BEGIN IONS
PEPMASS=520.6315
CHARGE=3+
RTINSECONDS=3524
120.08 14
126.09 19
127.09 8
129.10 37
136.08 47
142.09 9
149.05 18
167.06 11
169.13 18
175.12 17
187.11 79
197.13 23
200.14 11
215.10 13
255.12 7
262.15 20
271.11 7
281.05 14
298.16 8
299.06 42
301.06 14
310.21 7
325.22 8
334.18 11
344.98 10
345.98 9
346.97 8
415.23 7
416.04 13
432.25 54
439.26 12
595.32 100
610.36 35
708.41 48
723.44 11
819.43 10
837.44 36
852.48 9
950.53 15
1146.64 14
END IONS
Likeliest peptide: DVAKPVIELYK(ac)SR, confident, 99%
Calculated mass: 1558.8719 Da
Precursor mass error: +0.5 ppm
Intensity explained: 74%
Cleavages seen: 9 of 12
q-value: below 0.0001
Protein match: Adenylate kinase 4, mitochondrial (AK4, P27144)
Position in protein: 176-188
Protein's organism: Homo sapiens
Measured neutral mass: 1558.873 Da
Stretches of unproven order: D1-V2, A3-K4, P5-V6
Annotated peaks:
175.12	y_1
262.15	y_2
432.25	y_3
595.32	y_4
298.16	y_4++
708.41	y_5
837.44	y_6
950.53	y_7
1146.64	y_9
215.10	b_2
610.36	b_6
723.44	b_7
852.48	b_8
415.23	y_3-NH3
819.43	y_6-H2O
187.11	a_2
169.13	internal PV-CO
197.13	internal PV
200.14	internal AK
310.21	internal PVI
325.22	internal KPV
334.18	internal YK(ac)
439.26	internal PVIE
126.09	imm(K(ac)-NH3)
136.08	imm(Y)

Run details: The sample material stems from Homo sapiens. The sample: strain: SGBS; material: differentiating adipocytes (cells); treatment: adipogenic differentiation; extract: acetyl-lysine immunoaffinity enriched peptides. The digestion used trypsin. Data acquired on Q Exactive HF.